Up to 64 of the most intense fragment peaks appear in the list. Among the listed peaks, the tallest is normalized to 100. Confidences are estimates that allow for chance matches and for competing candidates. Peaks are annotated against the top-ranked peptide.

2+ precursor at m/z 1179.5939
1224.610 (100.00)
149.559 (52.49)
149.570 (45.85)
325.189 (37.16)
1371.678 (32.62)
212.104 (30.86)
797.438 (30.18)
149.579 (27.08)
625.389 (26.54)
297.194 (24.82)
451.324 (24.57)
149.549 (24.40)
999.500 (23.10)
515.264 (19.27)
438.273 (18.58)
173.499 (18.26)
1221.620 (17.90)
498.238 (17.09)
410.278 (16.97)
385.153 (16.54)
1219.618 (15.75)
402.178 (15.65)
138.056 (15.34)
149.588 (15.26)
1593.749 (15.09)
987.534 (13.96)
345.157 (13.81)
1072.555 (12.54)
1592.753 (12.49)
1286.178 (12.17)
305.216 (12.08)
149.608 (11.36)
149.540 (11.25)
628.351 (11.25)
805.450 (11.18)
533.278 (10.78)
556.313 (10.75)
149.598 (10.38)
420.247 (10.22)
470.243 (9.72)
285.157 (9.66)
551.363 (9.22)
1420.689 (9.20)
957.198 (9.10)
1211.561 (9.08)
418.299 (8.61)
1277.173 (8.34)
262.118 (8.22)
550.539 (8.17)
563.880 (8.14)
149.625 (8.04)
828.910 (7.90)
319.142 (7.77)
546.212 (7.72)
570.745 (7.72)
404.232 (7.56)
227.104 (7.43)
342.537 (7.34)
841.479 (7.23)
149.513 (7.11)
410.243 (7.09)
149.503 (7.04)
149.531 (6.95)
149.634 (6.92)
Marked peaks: y1 at 451.32; y3 at 625.39; y5 at 797.44; y7 at 999.50; y9 at 1224.61; y10 at 1371.68; b3 at 285.16; b5 at 533.28; b9 at 987.53; b5-H2O at 515.26; b6-H2O at 628.35; internal GNF at 319.14; whole tag at 305.22
Best match: IGNFTIQNVFPQSDGDSSK(+304.21)
Certainty: 0.90
Elemental formula: C97[13C]7H161N25[15N]2O35
Calculated monoisotopic mass: 2357.1824 Da
Mass error: -3.9 ppm
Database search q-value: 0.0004
Species: Mus musculus
Neutral mass: 2357.173 Da
Residues whose order the peaks leave open: I1-N3, F4-T5, I6-V9, P11-Q12, S13-D14, G15-D16

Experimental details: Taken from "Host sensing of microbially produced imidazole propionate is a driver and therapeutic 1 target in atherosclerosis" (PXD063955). The specimen is from Mus musculus. The proteins had been digested by trypsin. Mass spectrometer Orbitrap Fusion, fragmentation HCD.